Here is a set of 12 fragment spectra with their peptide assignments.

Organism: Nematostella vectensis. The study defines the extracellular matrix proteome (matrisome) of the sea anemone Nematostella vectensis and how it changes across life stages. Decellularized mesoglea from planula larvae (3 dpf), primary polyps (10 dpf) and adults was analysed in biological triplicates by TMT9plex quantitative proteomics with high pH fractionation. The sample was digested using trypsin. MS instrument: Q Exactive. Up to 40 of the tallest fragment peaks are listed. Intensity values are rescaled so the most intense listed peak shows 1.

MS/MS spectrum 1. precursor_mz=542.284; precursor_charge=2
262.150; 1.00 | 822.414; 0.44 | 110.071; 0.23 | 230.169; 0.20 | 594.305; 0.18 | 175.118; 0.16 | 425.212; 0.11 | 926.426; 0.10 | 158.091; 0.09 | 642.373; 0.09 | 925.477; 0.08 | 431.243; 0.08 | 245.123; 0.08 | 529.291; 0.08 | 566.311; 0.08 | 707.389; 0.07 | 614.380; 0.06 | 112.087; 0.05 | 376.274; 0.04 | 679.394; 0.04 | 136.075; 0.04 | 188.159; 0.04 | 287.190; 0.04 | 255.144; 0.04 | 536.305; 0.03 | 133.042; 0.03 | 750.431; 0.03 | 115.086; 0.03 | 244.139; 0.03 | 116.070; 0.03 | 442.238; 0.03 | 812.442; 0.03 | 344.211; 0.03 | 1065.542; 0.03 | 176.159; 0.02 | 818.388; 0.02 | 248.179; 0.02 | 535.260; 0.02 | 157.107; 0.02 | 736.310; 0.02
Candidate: (+229.16)-GGSYIDSR, probability 99%
PTMs: a TMT 6/10/11-plex tag on the N-terminus; Calculated monoisotopic mass: 1082.5559 Da; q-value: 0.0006
Identified fragments:
  262.150 y2
  822.414 b6
  230.169 cleaved tag
  594.305 b4
  175.118 y1
  158.091 y1-NH3
  431.243 b3
  245.123 y2-NH3
  566.311 a4
  707.389 b5
  112.087 immonium R-NH3
  679.394 a5
  136.075 immonium Y
  287.190 b1
  244.139 y2-H2O
  344.211 b2
  157.107 y1-H2O

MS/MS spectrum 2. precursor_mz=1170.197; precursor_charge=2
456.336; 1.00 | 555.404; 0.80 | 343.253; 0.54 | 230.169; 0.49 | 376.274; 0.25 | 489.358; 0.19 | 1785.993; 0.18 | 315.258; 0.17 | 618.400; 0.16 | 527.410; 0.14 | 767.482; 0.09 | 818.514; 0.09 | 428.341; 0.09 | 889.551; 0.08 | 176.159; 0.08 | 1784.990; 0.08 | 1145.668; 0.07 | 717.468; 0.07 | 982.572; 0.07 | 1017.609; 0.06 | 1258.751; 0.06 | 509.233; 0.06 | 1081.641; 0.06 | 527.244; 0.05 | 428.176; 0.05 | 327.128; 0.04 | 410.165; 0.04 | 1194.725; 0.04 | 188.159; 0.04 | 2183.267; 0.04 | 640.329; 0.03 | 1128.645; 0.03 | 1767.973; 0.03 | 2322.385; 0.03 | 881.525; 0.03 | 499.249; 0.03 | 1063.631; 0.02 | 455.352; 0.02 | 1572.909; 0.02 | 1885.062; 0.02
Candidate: (+229.16)-LLVPDNTVIQQATVELK(+229.16), probability 99%
PTMs: a TMT 6/10/11-plex tag on the N-terminus and a TMT 6/10/11-plex tag on K17; Calculated monoisotopic mass: 2338.3877 Da; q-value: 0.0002
Identified fragments:
  456.336 b2
  555.404 b3
  343.253 b1
  230.169 cleaved tag
  376.274 y1
  489.358 y2
  315.258 a1
  618.400 y3
  527.410 a3
  767.482 b5
  818.514 y5
  428.341 a2
  889.551 y6
  1784.990 y14
  1145.668 y8
  717.468 y4
  982.572 b7
  1017.609 y7
  1258.751 y9
  1081.641 b8
  527.244 PDNTV internal
  428.176 PDNT internal
  327.128 PDN internal
  1194.725 b9
  640.329 PDNTVI internal
  1128.645 y8-NH3
  1767.973 y14-NH3
  881.525 b6
  1063.631 b8-H2O
  1572.909 y12

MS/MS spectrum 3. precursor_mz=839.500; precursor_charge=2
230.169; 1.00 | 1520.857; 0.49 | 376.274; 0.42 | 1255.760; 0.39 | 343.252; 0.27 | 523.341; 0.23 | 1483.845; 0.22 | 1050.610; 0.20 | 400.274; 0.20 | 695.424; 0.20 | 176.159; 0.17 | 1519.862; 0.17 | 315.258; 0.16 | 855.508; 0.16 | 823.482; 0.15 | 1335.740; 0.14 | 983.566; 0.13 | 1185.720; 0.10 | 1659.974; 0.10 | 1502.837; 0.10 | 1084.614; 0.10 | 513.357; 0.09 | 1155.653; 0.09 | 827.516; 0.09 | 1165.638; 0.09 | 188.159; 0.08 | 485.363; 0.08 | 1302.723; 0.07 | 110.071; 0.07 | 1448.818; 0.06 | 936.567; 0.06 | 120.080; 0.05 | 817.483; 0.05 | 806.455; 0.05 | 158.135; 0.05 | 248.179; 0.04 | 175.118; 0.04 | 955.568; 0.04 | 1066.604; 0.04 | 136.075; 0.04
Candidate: (+229.16)-LGLDNLQTAFK(+229.16), probability 99%
PTMs: a TMT 6/10/11-plex tag on the N-terminus and a TMT 6/10/11-plex tag on K11; Calculated monoisotopic mass: 1676.9867 Da; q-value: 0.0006
Identified fragments:
  230.169 cleaved tag
  376.274 y1
  343.252 b1
  523.341 y2
  1050.610 y7
  400.274 b2
  695.424 y4
  315.258 a1
  855.508 b6
  823.482 y5
  1335.740 y10
  983.566 b7
  1084.614 b8
  513.357 b3
  1155.653 b9
  827.516 a6
  1165.638 y8
  485.363 a3
  1302.723 b10
  936.567 y6
  120.080 immonium F
  806.455 y5-NH3
  955.568 a7
  1066.604 b8-H2O

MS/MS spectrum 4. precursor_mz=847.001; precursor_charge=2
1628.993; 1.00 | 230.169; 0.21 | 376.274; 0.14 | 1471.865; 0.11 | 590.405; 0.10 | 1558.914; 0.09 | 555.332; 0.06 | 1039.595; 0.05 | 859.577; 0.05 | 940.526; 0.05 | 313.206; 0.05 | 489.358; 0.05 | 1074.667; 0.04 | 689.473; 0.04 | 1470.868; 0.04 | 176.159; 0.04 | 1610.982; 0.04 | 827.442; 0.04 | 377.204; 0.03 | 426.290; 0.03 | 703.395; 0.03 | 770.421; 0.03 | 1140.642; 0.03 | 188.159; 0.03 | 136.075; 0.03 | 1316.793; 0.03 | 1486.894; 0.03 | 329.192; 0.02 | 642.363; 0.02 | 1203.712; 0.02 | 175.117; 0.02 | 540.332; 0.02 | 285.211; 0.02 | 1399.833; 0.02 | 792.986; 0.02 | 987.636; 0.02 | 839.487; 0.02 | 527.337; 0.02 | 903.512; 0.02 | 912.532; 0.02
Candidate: (+229.16)-M(+15.99)LESQGLVTIK(+229.16), probability 99%
PTMs: a TMT 6/10/11-plex tag on the N-terminus, oxidation on M1 and a TMT 6/10/11-plex tag on K11; Calculated monoisotopic mass: 1691.9897 Da; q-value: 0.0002
Identified fragments:
  230.169 cleaved tag
  376.274 y1
  590.405 y3
  555.332 b3-CH4SO
  1039.595 b8-CH4SO
  859.577 y6
  940.526 b7-CH4SO
  489.358 y2
  1074.667 y8
  689.473 y4
  827.442 b6-CH4SO
  377.204 b1
  426.290 b2-CH4SO
  770.421 b5-CH4SO
  1140.642 b9-CH4SO
  1316.793 y10
  642.363 b4-CH4SO
  1203.712 y9
  987.636 y7

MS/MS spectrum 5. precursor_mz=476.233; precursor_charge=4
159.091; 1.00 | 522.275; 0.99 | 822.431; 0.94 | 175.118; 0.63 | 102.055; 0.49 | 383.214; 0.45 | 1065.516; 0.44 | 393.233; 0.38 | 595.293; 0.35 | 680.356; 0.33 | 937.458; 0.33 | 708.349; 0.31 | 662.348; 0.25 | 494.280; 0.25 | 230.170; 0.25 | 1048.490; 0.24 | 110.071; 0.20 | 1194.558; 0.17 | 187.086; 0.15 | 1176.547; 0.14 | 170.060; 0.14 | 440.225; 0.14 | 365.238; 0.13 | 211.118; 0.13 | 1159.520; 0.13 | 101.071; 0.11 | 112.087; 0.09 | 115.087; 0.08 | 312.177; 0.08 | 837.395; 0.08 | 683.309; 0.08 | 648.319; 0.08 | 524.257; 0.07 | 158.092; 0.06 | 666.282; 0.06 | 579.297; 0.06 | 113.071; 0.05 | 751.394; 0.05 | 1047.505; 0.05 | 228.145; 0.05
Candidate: (+229.16)-YEWEQDARPDAHR, probability 99%
PTMs: a TMT 6/10/11-plex tag on the N-terminus; Calculated monoisotopic mass: 1900.9019 Da; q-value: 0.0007
Identified fragments:
  159.091 immonium W
  522.275 b2
  822.431 y7
  175.118 y1
  102.055 immonium E
  383.214 y3
  1065.516 y9
  393.233 b1
  595.293 y5
  680.356 a3
  937.458 y8
  708.349 b3
  494.280 a2
  230.170 cleaved tag
  1048.490 y9-NH3
  110.071 immonium H
  1194.558 y10
  1176.547 y10-H2O
  440.225 DARP internal
  365.238 a1
  101.071 immonium Q
  112.087 immonium R-NH3
  312.177 y2
  837.395 b4
  524.257 y9-H2O^2+
  158.092 y1-NH3
  751.394 y6
  1047.505 y9-H2O
  228.145 AR internal

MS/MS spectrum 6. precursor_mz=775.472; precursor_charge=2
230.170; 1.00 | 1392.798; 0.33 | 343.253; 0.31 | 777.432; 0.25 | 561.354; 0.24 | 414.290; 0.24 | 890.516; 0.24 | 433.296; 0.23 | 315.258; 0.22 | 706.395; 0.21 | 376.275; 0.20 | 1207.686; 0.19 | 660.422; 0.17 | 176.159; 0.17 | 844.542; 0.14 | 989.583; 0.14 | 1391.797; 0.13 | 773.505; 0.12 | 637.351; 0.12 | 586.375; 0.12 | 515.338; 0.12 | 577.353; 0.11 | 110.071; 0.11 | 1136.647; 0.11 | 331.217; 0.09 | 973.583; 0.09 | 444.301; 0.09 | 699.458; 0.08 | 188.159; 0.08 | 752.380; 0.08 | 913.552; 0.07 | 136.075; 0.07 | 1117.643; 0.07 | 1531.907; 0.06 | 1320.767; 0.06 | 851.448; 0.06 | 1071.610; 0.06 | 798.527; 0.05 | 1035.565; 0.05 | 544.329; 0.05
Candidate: (+229.16)-IAYEALVQGK(+229.16), probability 99%
PTMs: a TMT 6/10/11-plex tag on the N-terminus and a TMT 6/10/11-plex tag on K10; Calculated monoisotopic mass: 1548.9281 Da; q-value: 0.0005
Identified fragments:
  230.170 cleaved tag
  343.253 b1
  777.432 b5
  561.354 y3
  414.290 b2
  890.516 b6
  433.296 y2
  315.258 a1
  706.395 b4
  376.275 y1
  1207.686 y9
  660.422 y4
  844.542 y6
  989.583 b7
  773.505 y5
  577.353 b3
  1136.647 y8
  973.583 y7
  136.075 immonium Y
  1117.643 b8
  544.329 y3-NH3

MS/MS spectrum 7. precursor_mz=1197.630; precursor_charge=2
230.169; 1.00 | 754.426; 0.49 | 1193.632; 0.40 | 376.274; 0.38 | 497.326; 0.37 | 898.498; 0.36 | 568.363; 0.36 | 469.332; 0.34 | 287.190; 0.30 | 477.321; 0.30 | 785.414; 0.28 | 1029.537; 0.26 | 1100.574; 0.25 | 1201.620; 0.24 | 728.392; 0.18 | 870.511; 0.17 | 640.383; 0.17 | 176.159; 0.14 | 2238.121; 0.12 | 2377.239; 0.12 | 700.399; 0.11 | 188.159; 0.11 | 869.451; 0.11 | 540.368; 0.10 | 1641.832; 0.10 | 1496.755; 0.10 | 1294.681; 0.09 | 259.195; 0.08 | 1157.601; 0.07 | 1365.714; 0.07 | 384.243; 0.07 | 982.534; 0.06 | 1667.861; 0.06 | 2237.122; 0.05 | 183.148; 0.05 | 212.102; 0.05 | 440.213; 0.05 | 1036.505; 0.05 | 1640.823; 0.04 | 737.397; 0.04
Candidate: (+229.16)-GPIAC(+57.02)GIMATPNLDNYTK(+229.16), probability 99%
PTMs: a TMT 6/10/11-plex tag on the N-terminus, carbamidomethylation on C5 and a TMT 6/10/11-plex tag on K18; Calculated monoisotopic mass: 2393.2489 Da; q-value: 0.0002
Identified fragments:
  230.169 cleaved tag
  754.426 y4
  1193.632 y8
  376.274 y1
  497.326 b3
  898.498 b7
  568.363 b4
  469.332 a3
  287.190 b1
  477.321 y2
  785.414 b6
  1029.537 b8
  1100.574 b9
  1201.620 b10
  728.392 b5
  640.383 y3
  700.399 a5
  869.451 y5
  540.368 a4
  1496.755 y11
  1294.681 y9
  259.195 a1
  1365.714 y10
  384.243 b2
  982.534 y6
  212.102 PN internal
  440.213 PNLD internal
  1640.823 b14
  737.397 y4-NH3

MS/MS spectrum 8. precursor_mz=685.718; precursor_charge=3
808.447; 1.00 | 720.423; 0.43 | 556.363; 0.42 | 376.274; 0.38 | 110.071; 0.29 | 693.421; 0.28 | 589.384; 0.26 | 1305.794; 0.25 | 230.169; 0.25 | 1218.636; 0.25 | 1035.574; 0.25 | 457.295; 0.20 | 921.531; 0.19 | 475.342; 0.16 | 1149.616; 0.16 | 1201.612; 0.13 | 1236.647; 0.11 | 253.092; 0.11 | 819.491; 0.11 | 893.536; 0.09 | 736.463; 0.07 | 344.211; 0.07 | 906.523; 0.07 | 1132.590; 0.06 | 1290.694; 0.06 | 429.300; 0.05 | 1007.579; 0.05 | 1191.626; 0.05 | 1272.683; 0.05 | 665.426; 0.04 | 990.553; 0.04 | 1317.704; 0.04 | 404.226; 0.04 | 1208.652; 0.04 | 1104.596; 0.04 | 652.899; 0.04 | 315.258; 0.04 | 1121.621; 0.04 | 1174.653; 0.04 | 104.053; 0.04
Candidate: (+229.16)-NIVHDLNNSVMNVK(+229.16), probability 99%
PTMs: a TMT 6/10/11-plex tag on the N-terminus and a TMT 6/10/11-plex tag on K14; Calculated monoisotopic mass: 2054.1348 Da; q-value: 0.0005
Identified fragments:
  808.447 b5
  720.423 y4
  556.363 b3
  376.274 y1
  110.071 immonium H
  693.421 b4
  589.384 y3
  230.169 cleaved tag
  1218.636 b9-H2O
  1035.574 b7
  457.295 b2
  921.531 b6
  475.342 y2
  1149.616 b8
  1236.647 b9
  253.092 HD internal
  819.491 y5
  893.536 a6
  344.211 b1
  906.523 y6
  1132.590 b8-NH3
  429.300 a2
  1007.579 a7
  665.426 a4
  1317.704 b10-H2O
  1208.652 a9
  1121.621 a8
  104.053 immonium M

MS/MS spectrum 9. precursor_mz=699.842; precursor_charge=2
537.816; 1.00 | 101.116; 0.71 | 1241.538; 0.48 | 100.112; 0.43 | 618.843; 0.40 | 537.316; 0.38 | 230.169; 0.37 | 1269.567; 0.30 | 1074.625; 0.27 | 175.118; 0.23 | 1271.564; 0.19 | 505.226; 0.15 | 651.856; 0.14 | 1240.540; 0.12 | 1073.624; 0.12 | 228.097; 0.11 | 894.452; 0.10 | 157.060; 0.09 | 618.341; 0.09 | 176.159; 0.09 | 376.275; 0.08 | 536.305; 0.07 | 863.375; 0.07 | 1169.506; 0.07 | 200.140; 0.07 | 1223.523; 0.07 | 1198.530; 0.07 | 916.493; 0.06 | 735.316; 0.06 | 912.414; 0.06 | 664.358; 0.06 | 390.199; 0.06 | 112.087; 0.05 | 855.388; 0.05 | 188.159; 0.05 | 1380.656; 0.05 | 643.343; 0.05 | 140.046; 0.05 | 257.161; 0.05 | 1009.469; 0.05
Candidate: (+229.16)-C(+57.02)DTEQC(+57.02)K(+229.16), probability 90%
PTMs: a TMT 6/10/11-plex tag on the N-terminus, carbamidomethylation on C1, carbamidomethylation on C6 and a TMT 6/10/11-plex tag on K7; Calculated monoisotopic mass: 1397.6685 Da; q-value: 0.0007
Identified fragments:
  230.169 cleaved tag
  505.226 b2
  894.452 y5
  376.275 y1
  536.305 y2
  863.375 b5
  735.316 b4
  664.358 y3
  390.199 b1
  1009.469 y6

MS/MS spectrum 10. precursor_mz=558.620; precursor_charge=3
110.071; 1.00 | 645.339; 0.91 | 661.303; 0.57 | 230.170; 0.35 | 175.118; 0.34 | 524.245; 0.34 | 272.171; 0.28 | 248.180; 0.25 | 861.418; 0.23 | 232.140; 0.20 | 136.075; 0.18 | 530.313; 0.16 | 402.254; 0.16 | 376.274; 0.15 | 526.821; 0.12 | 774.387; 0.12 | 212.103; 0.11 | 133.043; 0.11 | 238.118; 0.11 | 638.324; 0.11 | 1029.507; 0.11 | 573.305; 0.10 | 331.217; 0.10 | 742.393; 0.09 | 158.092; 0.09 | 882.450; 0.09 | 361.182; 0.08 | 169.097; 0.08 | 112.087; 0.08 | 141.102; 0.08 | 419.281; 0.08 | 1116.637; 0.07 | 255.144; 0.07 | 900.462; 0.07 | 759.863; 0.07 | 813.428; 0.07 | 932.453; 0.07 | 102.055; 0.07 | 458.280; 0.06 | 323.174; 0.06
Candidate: (+229.16)-TAQDPASLHYEGR, probability 99%
PTMs: a TMT 6/10/11-plex tag on the N-terminus; Calculated monoisotopic mass: 1672.8372 Da; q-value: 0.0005
Identified fragments:
  110.071 immonium H
  645.339 b4
  661.303 y5
  230.170 cleaved tag
  175.118 y1
  524.245 y4
  861.418 y7
  232.140 y2
  136.075 immonium Y
  530.313 b3
  402.254 b2
  774.387 y6
  1029.507 y9
  331.217 b1
  742.393 b5
  158.092 y1-NH3
  882.450 b7-H2O
  361.182 y3
  169.097 PA internal
  112.087 immonium R-NH3
  141.102 PA-CO internal
  900.462 b7
  813.428 b6
  932.453 y8
  102.055 immonium E

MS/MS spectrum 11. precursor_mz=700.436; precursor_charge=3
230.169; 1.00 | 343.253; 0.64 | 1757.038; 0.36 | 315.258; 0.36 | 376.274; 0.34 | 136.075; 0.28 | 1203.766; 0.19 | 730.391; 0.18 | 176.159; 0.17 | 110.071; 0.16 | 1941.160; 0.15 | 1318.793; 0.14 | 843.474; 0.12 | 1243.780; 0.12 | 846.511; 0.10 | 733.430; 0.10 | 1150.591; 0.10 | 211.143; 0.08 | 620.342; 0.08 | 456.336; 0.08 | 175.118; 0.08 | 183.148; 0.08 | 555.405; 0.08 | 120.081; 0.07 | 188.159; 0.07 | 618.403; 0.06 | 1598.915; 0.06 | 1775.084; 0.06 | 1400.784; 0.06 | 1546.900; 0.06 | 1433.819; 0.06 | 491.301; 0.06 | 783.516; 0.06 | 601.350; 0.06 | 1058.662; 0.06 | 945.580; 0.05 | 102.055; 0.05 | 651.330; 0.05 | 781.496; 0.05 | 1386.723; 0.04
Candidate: (+229.16)-LPIIDDK(+229.16)LIEDK(+229.16), probability 99%
PTMs: a TMT 6/10/11-plex tag on the N-terminus, a TMT 6/10/11-plex tag on K7 and a TMT 6/10/11-plex tag on K12; Calculated monoisotopic mass: 2098.2858 Da; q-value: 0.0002
Identified fragments:
  230.169 cleaved tag
  343.253 b1
  1757.038 y11
  315.258 a1
  376.274 y1
  1203.766 y6
  1318.793 y7
  846.511 y5
  733.430 y4
  211.143 PI internal
  620.342 y3
  183.148 PI-CO internal
  1546.900 y9
  1433.819 y8
  491.301 y2
  102.055 immonium E
  781.496 b5

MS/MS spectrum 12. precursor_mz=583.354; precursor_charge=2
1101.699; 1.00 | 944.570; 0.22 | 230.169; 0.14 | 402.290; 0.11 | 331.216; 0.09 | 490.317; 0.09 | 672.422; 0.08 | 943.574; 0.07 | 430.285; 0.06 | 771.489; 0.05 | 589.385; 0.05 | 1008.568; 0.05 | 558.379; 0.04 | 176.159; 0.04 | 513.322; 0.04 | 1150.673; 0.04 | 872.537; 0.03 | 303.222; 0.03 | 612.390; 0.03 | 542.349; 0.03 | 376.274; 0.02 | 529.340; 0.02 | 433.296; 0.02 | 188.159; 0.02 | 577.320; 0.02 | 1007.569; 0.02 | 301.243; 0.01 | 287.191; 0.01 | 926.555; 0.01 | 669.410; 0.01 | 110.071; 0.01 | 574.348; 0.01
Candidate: (+229.16)-TVM(+15.99)VGGK(+229.16), probability 99%
PTMs: a TMT 6/10/11-plex tag on the N-terminus, oxidation on M3 and a TMT 6/10/11-plex tag on K7; Calculated monoisotopic mass: 1164.6942 Da; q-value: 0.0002
Identified fragments:
  230.169 cleaved tag
  402.290 a2
  331.216 b1
  490.317 y3
  672.422 y5-CH4SO
  430.285 b2
  771.489 y6-CH4SO
  589.385 y4
  513.322 b3-CH4SO
  303.222 a1
  612.390 b4-CH4SO
  376.274 y1
  433.296 y2
  577.320 b3
  669.410 b5-CH4SO
  574.348 prec-H2O^2+